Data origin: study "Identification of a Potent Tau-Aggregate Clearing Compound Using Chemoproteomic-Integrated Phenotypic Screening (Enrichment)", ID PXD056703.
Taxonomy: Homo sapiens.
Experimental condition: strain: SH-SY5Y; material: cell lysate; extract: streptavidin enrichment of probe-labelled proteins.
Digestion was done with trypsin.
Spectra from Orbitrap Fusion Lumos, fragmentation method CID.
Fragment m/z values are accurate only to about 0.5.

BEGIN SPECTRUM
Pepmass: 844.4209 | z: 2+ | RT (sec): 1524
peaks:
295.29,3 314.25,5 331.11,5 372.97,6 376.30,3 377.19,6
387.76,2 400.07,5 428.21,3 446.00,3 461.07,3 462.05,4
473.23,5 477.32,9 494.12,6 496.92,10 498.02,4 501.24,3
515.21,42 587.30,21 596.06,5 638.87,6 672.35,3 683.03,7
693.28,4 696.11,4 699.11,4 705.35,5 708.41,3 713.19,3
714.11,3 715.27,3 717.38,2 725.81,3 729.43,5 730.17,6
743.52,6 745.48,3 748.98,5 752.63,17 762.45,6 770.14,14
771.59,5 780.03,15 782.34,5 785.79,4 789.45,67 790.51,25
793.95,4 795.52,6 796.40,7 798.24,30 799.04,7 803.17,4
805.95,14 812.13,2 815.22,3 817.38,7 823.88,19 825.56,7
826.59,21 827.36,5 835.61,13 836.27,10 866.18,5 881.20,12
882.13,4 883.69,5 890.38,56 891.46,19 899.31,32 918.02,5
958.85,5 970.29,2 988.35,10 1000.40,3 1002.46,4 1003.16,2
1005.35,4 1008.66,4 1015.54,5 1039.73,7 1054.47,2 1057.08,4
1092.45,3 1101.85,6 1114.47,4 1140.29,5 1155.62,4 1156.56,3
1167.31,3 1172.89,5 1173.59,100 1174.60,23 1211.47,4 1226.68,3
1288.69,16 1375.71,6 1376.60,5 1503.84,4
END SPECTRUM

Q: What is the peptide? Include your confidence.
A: SPQSDPADTPTNTK(tmt)
Match probability: 0.99

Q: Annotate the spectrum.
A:
| m/z | ion |
|---|---|
| 376.30 | y1 |
| 477.32 | y2 |
| 789.45 | y5 |
| 890.38 | y6 |
| 1173.59 | y9 |
| 587.30 | y9²⁺ |
| 1288.69 | y10 |
| 1375.71 | y11 |
| 752.63 | y12²⁺ |
| 400.07 | b4 |
| 515.21 | b5 |
| 798.24 | b8 |
| 899.31 | b9 |
| 1211.47 | b12 |
| 1155.62 | y9-H2O |
| 881.20 | b9-H2O |
| 835.61 | precursor-H2O²⁺ |
| 836.27 | precursor-NH3²⁺ |
| 790.51 | y5 iso1 |
| 799.04 | b8 iso1 |
| 882.13 | b9-H2O iso1 |
| 891.46 | y6 iso1 |
| 1174.60 | y9 iso1 |
| 1376.60 | y11 iso1 |

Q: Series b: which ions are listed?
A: b4, b5, b8, b9 and b12.

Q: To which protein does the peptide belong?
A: Proliferation marker protein Ki-67 (MKI67, P46013), residues 1861 to 1874.

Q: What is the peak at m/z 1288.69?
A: The ion observed at m/z 1288.69 is y10. It represents the last 10 residues (DPADTPTNTK), charge 1+.

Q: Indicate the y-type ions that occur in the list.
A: y1, y2, y5, y6, y9, y10, y11 and y12.